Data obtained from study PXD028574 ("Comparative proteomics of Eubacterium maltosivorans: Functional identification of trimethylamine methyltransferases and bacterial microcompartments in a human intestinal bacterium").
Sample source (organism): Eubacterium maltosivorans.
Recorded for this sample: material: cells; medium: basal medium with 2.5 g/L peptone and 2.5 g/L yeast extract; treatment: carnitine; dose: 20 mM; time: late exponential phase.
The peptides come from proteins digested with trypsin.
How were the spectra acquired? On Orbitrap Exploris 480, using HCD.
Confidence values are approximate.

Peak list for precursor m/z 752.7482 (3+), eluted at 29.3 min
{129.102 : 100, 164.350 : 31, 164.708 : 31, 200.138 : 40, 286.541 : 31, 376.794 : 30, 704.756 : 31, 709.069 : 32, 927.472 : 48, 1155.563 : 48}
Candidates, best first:
  AKLTLVSSTSIVEGGAHDVMLK (prob. 60%)
Annotated peaks:
- 927.472: y9
- 1155.563: y11
- 200.138: b2
- 129.102: y1-H2O